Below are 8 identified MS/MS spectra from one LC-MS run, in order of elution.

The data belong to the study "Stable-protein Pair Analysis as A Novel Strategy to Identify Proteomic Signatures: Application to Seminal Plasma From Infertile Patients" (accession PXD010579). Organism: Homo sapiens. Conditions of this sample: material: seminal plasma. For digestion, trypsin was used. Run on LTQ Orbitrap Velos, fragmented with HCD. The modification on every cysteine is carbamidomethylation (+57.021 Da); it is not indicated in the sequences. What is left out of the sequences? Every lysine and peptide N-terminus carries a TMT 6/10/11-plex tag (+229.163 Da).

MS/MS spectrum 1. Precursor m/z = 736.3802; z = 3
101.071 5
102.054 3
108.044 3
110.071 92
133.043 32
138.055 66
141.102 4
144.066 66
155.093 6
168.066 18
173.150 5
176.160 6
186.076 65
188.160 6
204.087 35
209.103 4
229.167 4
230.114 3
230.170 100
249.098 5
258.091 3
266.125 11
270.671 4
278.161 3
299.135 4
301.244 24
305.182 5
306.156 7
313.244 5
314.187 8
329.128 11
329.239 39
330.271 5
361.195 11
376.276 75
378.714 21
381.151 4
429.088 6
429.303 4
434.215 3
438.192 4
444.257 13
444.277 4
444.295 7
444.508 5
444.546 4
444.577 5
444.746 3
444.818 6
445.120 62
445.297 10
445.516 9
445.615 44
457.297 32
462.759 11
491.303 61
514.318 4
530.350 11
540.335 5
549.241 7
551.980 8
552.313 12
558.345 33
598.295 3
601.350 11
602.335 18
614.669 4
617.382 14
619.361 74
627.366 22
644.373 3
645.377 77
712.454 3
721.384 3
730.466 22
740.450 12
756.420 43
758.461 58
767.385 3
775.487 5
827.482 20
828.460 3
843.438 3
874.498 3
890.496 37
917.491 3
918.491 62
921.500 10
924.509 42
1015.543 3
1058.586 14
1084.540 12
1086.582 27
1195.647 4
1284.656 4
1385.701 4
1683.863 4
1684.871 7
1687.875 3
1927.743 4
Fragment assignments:
* 376.276 = y1
* 491.303 = y2
* 619.361 = y3
* 756.420 = y4
* 378.714 = y4(2+)
* 924.509 = y6
* 462.759 = y6(2+)
* 1084.540 = y7
* 1284.656 = y9
* 1385.701 = y10
* 329.239 = b1
* 457.297 = b2
* 558.345 = b3
* 645.377 = b4
* 758.461 = b5
* 918.491 = b6
* 1015.543 = b7
* 1086.582 = b8
* 601.350 = y3-H2O
* 602.335 = y3-NH3
* 540.335 = b3-H2O
* 627.366 = b4-H2O
* 740.450 = b5-H2O
* 301.244 = a1
* 429.303 = a2
* 530.350 = a3
* 617.382 = a4
* 730.466 = a5
* 890.496 = a6
* 1058.586 = a8
* 138.055 = ox HexNAc fragment
* 144.066 = ox HexNAc fragment
* 168.066 = ox HexNAc-2H2O
* 186.076 = ox HexNAc-H2O
* 204.087 = ox HexNAc
* 614.669 = Y0(3+)
* 921.500 = Y0(2+)
* 209.103 = internal AH
* 230.114 = internal QT
* 258.091 = internal CP
* 266.125 = internal HQ
* 306.156 = internal PAH
* 329.128 = internal CPA
* 381.151 = internal HQD
* 434.215 = internal PAHQ
* 549.241 = internal PAHQD
* 101.071 = Imm-Q
* 110.071 = Imm-H
* 133.043 = Imm-C(cam)
* 230.170 = whole tag
Shortlist:
- VQTSLCPAHQDK plus O-linked sugar of composition HexNAc1Hex1 (+365.132 Da), site not determined, probable, 90%

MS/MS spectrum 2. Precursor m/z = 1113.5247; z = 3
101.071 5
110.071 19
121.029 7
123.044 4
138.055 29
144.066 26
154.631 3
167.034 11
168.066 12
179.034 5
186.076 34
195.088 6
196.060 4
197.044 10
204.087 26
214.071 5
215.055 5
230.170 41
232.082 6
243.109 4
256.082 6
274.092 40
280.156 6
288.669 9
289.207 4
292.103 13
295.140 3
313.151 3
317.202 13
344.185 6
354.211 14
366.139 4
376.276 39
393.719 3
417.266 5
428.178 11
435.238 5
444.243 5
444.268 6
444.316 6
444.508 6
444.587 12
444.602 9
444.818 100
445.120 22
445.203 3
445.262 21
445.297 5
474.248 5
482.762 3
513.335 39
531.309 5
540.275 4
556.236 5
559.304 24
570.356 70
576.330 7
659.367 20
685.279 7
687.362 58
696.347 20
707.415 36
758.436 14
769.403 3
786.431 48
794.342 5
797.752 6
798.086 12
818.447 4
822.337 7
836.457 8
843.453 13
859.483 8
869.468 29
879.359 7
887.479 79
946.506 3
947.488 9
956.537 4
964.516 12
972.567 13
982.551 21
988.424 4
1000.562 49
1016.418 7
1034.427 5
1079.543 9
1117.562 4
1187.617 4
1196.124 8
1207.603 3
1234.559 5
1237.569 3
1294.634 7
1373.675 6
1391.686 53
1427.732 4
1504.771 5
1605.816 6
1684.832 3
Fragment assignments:
* 376.276 = y1
* 513.335 = y2
* 570.356 = y3
* 707.415 = y4
* 354.211 = y4(2+)
* 836.457 = y5
* 964.516 = y6
* 482.762 = y6(2+)
* 1079.543 = y7
* 540.275 = y7(2+)
* 1207.603 = y8
* 1294.634 = y9
* 1391.686 = y10
* 696.347 = y10(2+)
* 1504.771 = y11
* 1605.816 = y12
* 317.202 = b1
* 445.262 = b2
* 559.304 = b3
* 687.362 = b4
* 786.431 = b5
* 887.479 = b6
* 1000.562 = b7
* 1427.732 = b11
* 1684.832 = b13
* 818.447 = y5-H2O
* 946.506 = y6-H2O
* 947.488 = y6-NH3
* 474.248 = y6-NH3(2+)
* 1373.675 = y10-H2O
* 769.403 = b5-NH3
* 869.468 = b6-H2O
* 982.551 = b7-H2O
* 289.207 = a1
* 417.266 = a2
* 531.309 = a3
* 659.367 = a4
* 758.436 = a5
* 859.483 = a6
* 972.567 = a7
* 138.055 = ox HexNAc fragment
* 144.066 = ox HexNAc fragment
* 168.066 = ox HexNAc-2H2O
* 186.076 = ox HexNAc-H2O
* 204.087 = ox HexNAc
* 274.092 = ox NeuAc-H2O
* 292.103 = ox NeuAc
* 366.139 = ox HexHexNAc
* 797.752 = Y0(3+)
* 1196.124 = Y0(2+)
* 195.088 = internal HG
* 243.109 = internal QN
* 295.140 = internal PSQ-H2O
* 313.151 = internal PSQ
* 428.178 = internal PSQD
* 556.236 = internal PSQDQ
* 685.279 = internal PSQDQE
* 101.071 = Imm-Q
* 110.071 = Imm-H
* 230.170 = whole tag
* 798.086 = Y0(3+) isotope
Shortlist:
- SQNQVTIPSQDQEHGHK and O-linked sugar of composition HexNAc1Hex1NeuAc2 (+947.323 Da), position not fixed by the fragments, probable, 90%

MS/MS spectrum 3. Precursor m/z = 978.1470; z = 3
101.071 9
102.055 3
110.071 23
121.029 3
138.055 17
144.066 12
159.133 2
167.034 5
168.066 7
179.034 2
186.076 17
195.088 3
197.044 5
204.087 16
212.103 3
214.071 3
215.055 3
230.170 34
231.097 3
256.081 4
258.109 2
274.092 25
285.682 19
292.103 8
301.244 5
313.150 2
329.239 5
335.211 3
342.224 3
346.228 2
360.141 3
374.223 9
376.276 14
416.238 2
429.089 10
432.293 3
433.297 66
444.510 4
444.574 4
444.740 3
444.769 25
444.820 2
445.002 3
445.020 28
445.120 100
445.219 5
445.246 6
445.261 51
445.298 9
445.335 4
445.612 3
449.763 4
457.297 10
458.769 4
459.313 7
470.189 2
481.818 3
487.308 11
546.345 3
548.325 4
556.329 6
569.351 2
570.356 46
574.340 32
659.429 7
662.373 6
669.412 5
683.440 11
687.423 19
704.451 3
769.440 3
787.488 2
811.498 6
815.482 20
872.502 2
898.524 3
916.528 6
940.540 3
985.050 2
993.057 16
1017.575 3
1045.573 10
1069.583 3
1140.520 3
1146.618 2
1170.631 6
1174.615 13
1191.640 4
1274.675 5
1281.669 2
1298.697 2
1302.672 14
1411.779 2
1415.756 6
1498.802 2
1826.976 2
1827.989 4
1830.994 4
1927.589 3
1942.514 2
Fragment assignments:
* 376.276 = y1
* 433.297 = y2
* 570.356 = y3
* 285.682 = y3(2+)
* 683.440 = y4
* 342.224 = y4(2+)
* 811.498 = y5
* 940.540 = y6
* 1069.583 = y7
* 1170.631 = y8
* 1298.697 = y9
* 1411.779 = y10
* 1498.802 = y11
* 374.223 = b2
* 487.308 = b3
* 574.340 = b4
* 687.423 = b5
* 815.482 = b6
* 916.528 = b7
* 1045.573 = b8
* 1174.615 = b9
* 1302.672 = b10
* 1415.756 = b11
* 1281.669 = y9-NH3
* 556.329 = b4-H2O
* 669.412 = b5-H2O
* 898.524 = b7-H2O
* 346.228 = a2
* 459.313 = a3
* 546.345 = a4
* 659.429 = a5
* 787.488 = a6
* 1017.575 = a8
* 1146.618 = a9
* 1274.675 = a10
* 138.055 = ox HexNAc fragment
* 144.066 = ox HexNAc fragment
* 168.066 = ox HexNAc-2H2O
* 186.076 = ox HexNAc-H2O
* 204.087 = ox HexNAc
* 274.092 = ox NeuAc-H2O
* 292.103 = ox NeuAc
* 662.373 = Y0(3+)
* 993.057 = Y0(2+)
* 195.088 = internal HG
* 231.097 = internal TE
* 258.109 = internal EQ
* 360.141 = internal TEE
* 101.071 = Imm-Q
* 102.055 = Imm-E
* 110.071 = Imm-H
* 230.170 = whole tag
Shortlist:
- GSISIQTEEQIHGK with O-linked sugar of composition HexNAc1Hex1NeuAc2 (+947.323 Da) (unlocalised), probable, 90%

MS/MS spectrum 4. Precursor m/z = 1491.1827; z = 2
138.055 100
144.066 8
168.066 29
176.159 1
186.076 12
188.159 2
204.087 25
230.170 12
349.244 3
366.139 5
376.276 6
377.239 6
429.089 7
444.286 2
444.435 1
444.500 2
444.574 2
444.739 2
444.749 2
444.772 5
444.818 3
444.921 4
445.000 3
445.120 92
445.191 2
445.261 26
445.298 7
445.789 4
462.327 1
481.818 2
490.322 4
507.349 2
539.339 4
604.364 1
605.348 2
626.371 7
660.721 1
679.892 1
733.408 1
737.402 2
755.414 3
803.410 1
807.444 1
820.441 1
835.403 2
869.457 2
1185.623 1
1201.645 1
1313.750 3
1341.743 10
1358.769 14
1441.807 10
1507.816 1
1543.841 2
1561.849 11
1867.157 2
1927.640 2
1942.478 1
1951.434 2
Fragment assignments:
* 376.276 = y1
* 539.339 = y2
* 626.371 = y3
* 755.414 = y4
* 869.457 = y5
* 377.239 = b1
* 490.322 = b2
* 604.364 = b3
* 733.408 = b4
* 820.441 = b5
* 737.402 = y4-H2O
* 803.410 = b5-NH3
* 349.244 = a1
* 462.327 = a2
* 138.055 = ox HexNAc fragment
* 144.066 = ox HexNAc fragment
* 168.066 = ox HexNAc-2H2O
* 186.076 = ox HexNAc-H2O
* 204.087 = ox HexNAc
* 366.139 = ox HexHexNAc
* 679.892 = Y0(2+)
* 1358.769 = Y0
* 1561.849 = Y1
* 230.170 = whole tag
Shortlist:
- FLN(+1622.58)ESYK, probable, 90%

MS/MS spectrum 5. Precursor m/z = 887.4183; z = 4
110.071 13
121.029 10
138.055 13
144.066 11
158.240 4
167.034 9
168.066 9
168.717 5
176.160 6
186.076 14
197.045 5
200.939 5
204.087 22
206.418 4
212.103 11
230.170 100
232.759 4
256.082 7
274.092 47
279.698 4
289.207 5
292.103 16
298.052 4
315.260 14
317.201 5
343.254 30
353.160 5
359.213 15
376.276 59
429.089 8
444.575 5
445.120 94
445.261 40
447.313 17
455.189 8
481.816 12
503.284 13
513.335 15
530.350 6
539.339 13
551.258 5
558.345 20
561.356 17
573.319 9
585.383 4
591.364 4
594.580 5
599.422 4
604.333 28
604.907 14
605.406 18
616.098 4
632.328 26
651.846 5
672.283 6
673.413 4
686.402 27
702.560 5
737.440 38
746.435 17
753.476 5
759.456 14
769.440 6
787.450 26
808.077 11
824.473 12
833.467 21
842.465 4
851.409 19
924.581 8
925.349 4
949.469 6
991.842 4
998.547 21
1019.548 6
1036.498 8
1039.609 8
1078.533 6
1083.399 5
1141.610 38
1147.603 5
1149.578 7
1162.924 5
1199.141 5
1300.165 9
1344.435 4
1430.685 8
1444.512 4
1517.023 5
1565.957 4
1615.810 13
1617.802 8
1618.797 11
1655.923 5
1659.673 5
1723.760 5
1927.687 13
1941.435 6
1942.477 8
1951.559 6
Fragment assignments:
* 376.276 = y1
* 447.313 = y2
* 561.356 = y3
* 746.435 = y5
* 833.467 = y6
* 1019.548 = y7
* 1147.603 = y8
* 317.201 = b1
* 445.261 = b2
* 558.345 = b3
* 686.402 = b4
* 787.450 = b5
* 998.547 = b7
* 769.440 = b5-H2O
* 289.207 = a1
* 530.350 = a3
* 759.456 = a5
* 138.055 = ox HexNAc fragment
* 144.066 = ox HexNAc fragment
* 168.066 = ox HexNAc-2H2O
* 186.076 = ox HexNAc-H2O
* 204.087 = ox HexNAc
* 274.092 = ox NeuAc-H2O
* 292.103 = ox NeuAc
* 1300.165 = Y0(2+)
* 455.189 = internal PNQD
* 551.258 = internal PNPNQ
* 230.170 = whole tag
Shortlist:
- SQIQTPNPNQDQWSGQNAK + O-linked sugar of composition HexNAc1Hex1NeuAc2 (+947.323 Da) (site open), probable, 90%

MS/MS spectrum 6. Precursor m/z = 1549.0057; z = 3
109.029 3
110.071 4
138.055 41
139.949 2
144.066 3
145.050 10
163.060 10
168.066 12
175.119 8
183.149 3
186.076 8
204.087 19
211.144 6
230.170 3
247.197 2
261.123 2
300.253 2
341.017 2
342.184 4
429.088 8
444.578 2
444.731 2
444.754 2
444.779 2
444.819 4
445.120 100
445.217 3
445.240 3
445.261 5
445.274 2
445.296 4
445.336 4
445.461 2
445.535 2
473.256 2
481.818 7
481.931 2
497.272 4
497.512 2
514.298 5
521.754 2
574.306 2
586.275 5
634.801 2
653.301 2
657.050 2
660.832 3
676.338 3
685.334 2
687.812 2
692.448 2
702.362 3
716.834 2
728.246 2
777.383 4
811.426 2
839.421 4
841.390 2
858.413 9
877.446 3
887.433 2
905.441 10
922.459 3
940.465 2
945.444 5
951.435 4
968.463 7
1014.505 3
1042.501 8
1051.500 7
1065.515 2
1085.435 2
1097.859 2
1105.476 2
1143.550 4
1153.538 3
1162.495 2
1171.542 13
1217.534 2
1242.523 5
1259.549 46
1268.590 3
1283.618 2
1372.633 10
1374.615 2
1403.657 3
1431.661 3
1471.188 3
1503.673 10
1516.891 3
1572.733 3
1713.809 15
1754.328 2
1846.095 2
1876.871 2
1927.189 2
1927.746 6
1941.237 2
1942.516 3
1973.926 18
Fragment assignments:
* 175.119 = y1
* 514.298 = y4
* 858.413 = y7
* 945.444 = y8
* 1105.476 = y9
* 1162.495 = y10
* 1259.549 = y11
* 1372.633 = y12
* 1503.673 = y13
* 1713.809 = y15
* 1876.871 = y16
* 1973.926 = y17
* 473.256 = b2
* 574.306 = b3
* 702.362 = b4
* 839.421 = b5
* 968.463 = b6
* 1065.515 = b7
* 1042.501 = b16(2+)
* 497.272 = y4-NH3
* 841.390 = y7-NH3
* 1242.523 = y11-NH3
* 685.334 = b4-NH3
* 951.435 = b6-NH3
* 445.261 = a2
* 811.426 = a5
* 940.465 = a6
* 138.055 = ox HexNAc fragment
* 144.066 = ox HexNAc fragment
* 168.066 = ox HexNAc-2H2O
* 186.076 = ox HexNAc-H2O
* 204.087 = ox HexNAc
* 1471.188 = Y0(2+)
* 1572.733 = Y1(2+)
* 183.149 = internal PL-CO
* 211.144 = internal PL
* 261.123 = internal PY
* 342.184 = internal PLM
* 110.071 = Imm-H
* 230.170 = whole tag
Shortlist:
- NETQHEPYPLMLPGCSPSCPLER, glycosylated (about 1703 Da of glycan, composition uncertain), taking the precursor as the M+1 isotope peak, probable, 90%

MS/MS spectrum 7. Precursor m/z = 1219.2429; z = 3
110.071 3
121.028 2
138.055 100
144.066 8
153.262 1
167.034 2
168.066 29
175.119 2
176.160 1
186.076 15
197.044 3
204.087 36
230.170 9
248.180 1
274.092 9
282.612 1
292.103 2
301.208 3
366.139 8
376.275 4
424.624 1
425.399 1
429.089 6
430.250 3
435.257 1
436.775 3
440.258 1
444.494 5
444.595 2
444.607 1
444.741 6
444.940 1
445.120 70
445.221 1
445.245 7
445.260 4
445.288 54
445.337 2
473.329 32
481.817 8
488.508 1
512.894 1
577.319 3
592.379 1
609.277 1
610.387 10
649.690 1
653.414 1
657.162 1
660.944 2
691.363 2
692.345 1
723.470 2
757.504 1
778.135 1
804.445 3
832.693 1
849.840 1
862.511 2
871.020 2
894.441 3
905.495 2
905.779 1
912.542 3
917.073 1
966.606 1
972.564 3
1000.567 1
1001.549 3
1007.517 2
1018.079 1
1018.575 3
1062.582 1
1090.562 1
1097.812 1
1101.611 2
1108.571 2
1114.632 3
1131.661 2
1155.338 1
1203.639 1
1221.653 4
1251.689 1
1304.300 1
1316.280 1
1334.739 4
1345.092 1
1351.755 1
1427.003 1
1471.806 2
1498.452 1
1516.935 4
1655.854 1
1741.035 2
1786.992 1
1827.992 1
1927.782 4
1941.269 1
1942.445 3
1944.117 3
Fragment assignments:
* 376.275 = y1
* 473.329 = y2
* 610.387 = y3
* 723.470 = y4
* 301.208 = b1
* 430.250 = b2
* 577.319 = b3
* 691.363 = b4
* 804.445 = b5
* 905.495 = b6
* 1018.575 = b7
* 1131.661 = b8
* 592.379 = y3-H2O
* 1000.567 = b7-H2O
* 1001.549 = b7-NH3
* 1114.632 = b8-NH3
* 1251.689 = b9-NH3
* 138.055 = ox HexNAc fragment
* 144.066 = ox HexNAc fragment
* 168.066 = ox HexNAc-2H2O
* 186.076 = ox HexNAc-H2O
* 204.087 = ox HexNAc
* 274.092 = ox NeuAc-H2O
* 292.103 = ox NeuAc
* 366.139 = ox HexHexNAc
* 871.020 = Y0(2+)
* 972.564 = Y1(2+)
* 1741.035 = Y0
* 1944.117 = Y1
* 110.071 = Imm-H
* 230.170 = whole tag
Shortlist:
- AEFN(+1913.68)ITLIHPK with an M+1 precursor, probable, 90%

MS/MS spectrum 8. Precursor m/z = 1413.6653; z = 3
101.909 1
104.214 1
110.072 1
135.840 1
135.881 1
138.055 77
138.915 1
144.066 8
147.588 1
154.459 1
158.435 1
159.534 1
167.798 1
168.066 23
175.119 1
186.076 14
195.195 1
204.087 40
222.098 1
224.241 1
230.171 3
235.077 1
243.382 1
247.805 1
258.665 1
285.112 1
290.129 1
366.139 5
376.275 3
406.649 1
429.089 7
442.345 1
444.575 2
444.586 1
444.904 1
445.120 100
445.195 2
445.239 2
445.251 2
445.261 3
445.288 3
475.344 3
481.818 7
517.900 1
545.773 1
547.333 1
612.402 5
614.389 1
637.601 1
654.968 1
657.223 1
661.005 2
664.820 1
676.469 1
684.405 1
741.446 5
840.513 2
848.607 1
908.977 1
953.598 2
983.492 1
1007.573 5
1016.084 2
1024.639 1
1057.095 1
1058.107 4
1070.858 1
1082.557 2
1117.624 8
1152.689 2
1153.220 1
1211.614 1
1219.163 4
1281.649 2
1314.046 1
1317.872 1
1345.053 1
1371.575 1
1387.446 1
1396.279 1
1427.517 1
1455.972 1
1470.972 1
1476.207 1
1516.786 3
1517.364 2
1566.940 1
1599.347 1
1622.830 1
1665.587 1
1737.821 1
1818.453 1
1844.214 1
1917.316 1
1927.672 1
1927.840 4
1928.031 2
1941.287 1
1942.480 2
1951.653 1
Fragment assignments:
* 376.275 = y1
* 475.344 = y2
* 612.402 = y3
* 741.446 = y4
* 840.513 = y5
* 953.598 = y6
* 1024.639 = y7
* 1152.689 = y8
* 445.261 = b2
* 138.055 = ox HexNAc fragment
* 144.066 = ox HexNAc fragment
* 168.066 = ox HexNAc-2H2O
* 186.076 = ox HexNAc-H2O
* 204.087 = ox HexNAc
* 366.139 = ox HexHexNAc
* 1016.084 = Y0(2+)
* 1117.624 = Y1(2+)
* 1219.163 = Y2(2+)
* 110.072 = Imm-H
* 230.171 = whole tag
Shortlist:
- TNSTFVQALVEHVK, glycosylated (about 2206 Da of glycan, composition uncertain), taking the precursor as the M+2 isotope peak, probable, 90%